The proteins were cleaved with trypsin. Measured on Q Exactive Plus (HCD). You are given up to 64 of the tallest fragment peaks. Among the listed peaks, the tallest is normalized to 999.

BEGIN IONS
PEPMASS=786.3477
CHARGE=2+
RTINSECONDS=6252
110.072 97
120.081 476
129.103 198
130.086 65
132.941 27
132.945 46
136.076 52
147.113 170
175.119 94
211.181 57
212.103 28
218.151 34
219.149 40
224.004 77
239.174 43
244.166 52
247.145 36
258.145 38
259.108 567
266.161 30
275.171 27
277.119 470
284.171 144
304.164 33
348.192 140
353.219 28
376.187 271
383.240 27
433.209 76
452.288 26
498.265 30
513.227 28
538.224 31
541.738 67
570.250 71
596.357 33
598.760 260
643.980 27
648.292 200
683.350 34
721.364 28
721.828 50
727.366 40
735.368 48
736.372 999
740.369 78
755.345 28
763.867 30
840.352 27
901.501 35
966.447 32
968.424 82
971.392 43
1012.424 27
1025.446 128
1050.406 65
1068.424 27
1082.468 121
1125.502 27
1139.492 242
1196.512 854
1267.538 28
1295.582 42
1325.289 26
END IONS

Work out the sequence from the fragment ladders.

The precursor m/z of 786.3477 at charge 2+ translates to a neutral mass of 1570.681 Da.

From the C-terminus, the y series, with water plus one proton (19.018) as its origin:
y1 147.113: +128.095 = K
y2 284.171: +137.058 = H
y3 383.240: +99.069 = V
y4 498.265: +115.025 = D
y6 683.350: +185.085 = possibly A + N, or G + Q
y7 740.369: +57.019 = G
y8 968.424: +228.055 = C(+125.05)
y9 1025.446: +57.022 = G
y10 1082.468: +57.022 = G
y11 1139.492: +57.024 = G
y12 1196.512: +57.020 = G
y13 1295.582: +99.070 = V
Step from the final y ion to the whole peptide (MH+): 276.11 = possibly E + F

b series read N-terminus first; origin at a proton (1.007):
b2 277.119: +276.112 = possibly E + F
b3 376.187: +99.068 = V
b4 433.209: +57.022 = G

Partial sequence: (276.112 Da)VGGGGC[Nethylmaleimide]G(185.085 Da)DVHK.

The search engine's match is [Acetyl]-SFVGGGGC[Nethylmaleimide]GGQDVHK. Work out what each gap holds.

276.112 = [Acetyl]-SF (calculated 276.111)
185.085 = GQ (calculated 185.080)
Its calculated mass is 1570.683 Da, and the precursor gives 1570.681.

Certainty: confident, 99%
Marked peaks:
y_1 147.113
y_2 284.171
y_3 383.240
y_4 498.265
y_6 683.350
y_7 740.369
y_8 968.424
y_9 1025.446
y_9^2 513.227
y_10 1082.468
y_10^2 541.738
y_11 1139.492
y_11^2 570.250
y_12 1196.512
y_12^2 598.760
y_13 1295.582
y_13^2 648.292
y_14^2 721.828
b_2 277.119
b_3 376.187
b_4 433.209
y_1-18 129.103
y_1-17 130.086
y_2-18 266.161
b_2-18 259.108
a_3 348.192
internal-FV-28 219.149
internal-FV 247.145
internal-FVG 304.164
imm(H) 110.072
imm(F) 120.081